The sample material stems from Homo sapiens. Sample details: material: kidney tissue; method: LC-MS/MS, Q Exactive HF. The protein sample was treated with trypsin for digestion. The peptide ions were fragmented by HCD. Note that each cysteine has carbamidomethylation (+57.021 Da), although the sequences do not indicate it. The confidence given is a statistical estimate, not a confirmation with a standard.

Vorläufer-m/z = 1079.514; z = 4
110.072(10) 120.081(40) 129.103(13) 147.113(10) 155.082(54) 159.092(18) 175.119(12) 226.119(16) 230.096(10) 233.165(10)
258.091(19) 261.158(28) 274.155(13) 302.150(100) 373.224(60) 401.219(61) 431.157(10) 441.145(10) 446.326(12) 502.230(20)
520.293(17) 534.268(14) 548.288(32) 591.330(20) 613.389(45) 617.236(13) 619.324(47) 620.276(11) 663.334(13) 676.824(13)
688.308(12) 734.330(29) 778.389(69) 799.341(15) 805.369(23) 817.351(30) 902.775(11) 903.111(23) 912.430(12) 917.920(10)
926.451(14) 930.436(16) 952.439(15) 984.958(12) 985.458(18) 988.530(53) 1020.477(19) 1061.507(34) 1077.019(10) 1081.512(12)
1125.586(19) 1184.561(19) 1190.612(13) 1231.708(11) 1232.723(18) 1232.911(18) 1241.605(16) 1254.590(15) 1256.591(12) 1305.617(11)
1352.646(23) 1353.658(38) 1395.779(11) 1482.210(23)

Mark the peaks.
110.07 Imm-H; 120.08 Imm-F; 129.10 y1-H2O; 147.11 y1; 155.08 b2; 159.09 Imm-W; 226.12 internal PQ; 230.10 internal PC-CO; 258.09 internal PC; 261.16 y2; 274.16 a3; 302.15 b3; 373.22 a4; 401.22 b4; 520.29 a5; 534.27 y4; 548.29 b5; 591.33 a6; 619.32 b6; 676.82 b12²⁺; 734.33 internal PCPHEL; 778.39 y6; 805.37 b14²⁺; 902.78 y23³⁺; 903.11 y23³⁺ iso1; 917.92 b16²⁺; 984.96 y16²⁺; 985.46 y16²⁺ iso1; 988.53 y8; 1020.48 y17²⁺; 1077.02 y18²⁺; 1125.59 y9; 1184.56 y20²⁺; 1232.91 y31³⁺; 1256.59 y32³⁺; 1305.62 y33³⁺; 1352.65 b12; 1353.66 y23²⁺; 1482.21 y25²⁺

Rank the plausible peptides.
#1 PGFVFAPCPHELPCPQLTNLACSFSQAYHPIPFSWNK	firm, 99%

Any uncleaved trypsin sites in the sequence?
No.

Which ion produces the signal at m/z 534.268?
The identity of the m/z 534.268 peak is y4: the last 4 residues (SWNK), charge 1+.

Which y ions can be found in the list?
y1, y2, y4, y6, y8, y9, y16, y17, y18, y20, y23, y25, y31, y32 and y33.